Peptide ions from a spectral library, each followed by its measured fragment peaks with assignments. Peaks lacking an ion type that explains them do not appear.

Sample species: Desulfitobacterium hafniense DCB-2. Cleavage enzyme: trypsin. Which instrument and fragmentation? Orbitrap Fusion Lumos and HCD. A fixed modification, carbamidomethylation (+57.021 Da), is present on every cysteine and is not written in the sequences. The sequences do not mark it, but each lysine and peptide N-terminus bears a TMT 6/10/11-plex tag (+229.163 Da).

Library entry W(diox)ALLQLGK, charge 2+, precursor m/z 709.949
230.172	100	whole tag
242.152	7	internal-LQ
298.215	4	internal-ALL
355.237	4	internal-LLQ
376.279	26	y1
420.248	25	a1
433.301	60	y2
448.244	75	b1
491.286	49	a2
519.281	78	b2
546.386	56	y3
604.370	31	a3
632.366	92	b3
656.434	5	y4-H2O
657.419	19	y4-NH3
674.445	37	y4
701.435	7	parent-NH3 2+
717.455	7	a4
745.450	64	b4
787.530	44	y5
845.514	12	a5
873.510	71	b5
883.589	4	y6-NH3
900.616	17	y6
958.602	5	a6
971.651	21	y7
986.594	22	b6
1043.617	10	b7
Match probability: 0.90

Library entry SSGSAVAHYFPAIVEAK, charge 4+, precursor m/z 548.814
102.056	6	immonium E
110.072	47	immonium H
120.082	3	immonium F
136.077	5	immonium Y
141.104	2	internal-PA-CO
169.099	8	internal-PA
181.110	3	internal-AH-CO
201.125	9	internal-VE-CO
209.105	2	internal-AH
224.162	4	y2 2+
229.120	7	internal-VE
230.172	16	whole tag
245.131	3	internal-FP
273.137	2	internal-HY-CO
279.679	3	y3-H2O 2+
282.184	3	internal-PAI
283.146	2	internal-YF-CO
301.132	4	internal-HY
311.142	3	internal-YF
316.169	5	internal-FPA
372.170	2	internal-AHY
376.280	52	y1
447.318	79	y2
463.753	100	b8 2+
545.286	82	b9 2+
558.351	15	y3-H2O
576.361	72	y3
618.820	72	b10 2+
667.347	10	b11 2+
675.430	25	y4
690.405	3	a6
702.866	34	b12 2+
718.400	31	b6
759.409	4	b13 2+
761.442	3	a7
789.438	94	b7
898.502	4	a8
926.497	15	b8
1061.567	2	a9
1089.563	7	b9
1236.630	3	b10
Match probability: 0.99

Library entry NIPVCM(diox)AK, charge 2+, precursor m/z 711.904
169.135	5	internal-PV-CO
197.130	3	internal-PV
230.172	46	whole tag
316.221	20	a1
344.216	100	b1
376.279	14	y1
429.306	49	a2
447.317	12	y2
457.302	51	b2
554.355	4	b3
625.429	4	a4
653.424	9	b4
702.896	2	parent-H2O 2+
770.380	2	y4
966.503	8	y6
Match probability: 0.90